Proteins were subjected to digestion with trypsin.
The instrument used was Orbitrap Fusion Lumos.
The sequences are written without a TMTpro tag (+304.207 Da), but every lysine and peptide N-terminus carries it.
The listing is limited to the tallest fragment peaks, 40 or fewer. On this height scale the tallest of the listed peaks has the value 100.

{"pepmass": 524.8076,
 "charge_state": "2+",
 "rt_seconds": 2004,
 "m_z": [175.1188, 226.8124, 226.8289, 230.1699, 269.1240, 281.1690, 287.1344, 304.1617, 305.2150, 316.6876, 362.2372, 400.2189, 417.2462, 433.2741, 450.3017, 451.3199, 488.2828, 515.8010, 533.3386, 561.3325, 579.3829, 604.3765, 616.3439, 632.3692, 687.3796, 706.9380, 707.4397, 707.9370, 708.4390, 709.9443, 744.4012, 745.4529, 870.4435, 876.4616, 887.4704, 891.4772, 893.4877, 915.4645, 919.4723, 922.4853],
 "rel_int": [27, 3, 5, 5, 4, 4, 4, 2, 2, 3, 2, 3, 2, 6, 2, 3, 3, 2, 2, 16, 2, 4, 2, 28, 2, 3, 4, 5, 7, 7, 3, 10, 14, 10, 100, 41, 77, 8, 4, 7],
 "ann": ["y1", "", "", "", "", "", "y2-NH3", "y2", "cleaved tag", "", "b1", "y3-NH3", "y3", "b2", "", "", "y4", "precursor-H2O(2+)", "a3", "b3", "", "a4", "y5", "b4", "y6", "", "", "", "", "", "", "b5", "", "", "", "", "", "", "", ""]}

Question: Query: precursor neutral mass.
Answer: 1047.601 Da, where the mass equals 2 times (m/z − 1.00728).

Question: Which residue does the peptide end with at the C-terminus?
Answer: Arginine (R).

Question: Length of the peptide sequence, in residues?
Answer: Number of residues: 7.

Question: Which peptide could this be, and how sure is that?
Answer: GAQALER, very high, 99%

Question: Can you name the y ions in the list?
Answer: y1, y2, y3, y4, y5 and y6.

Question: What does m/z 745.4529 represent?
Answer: The ion b5 accounts for m/z 745.4529: the first 5 residues (GAQAL), charge 1+.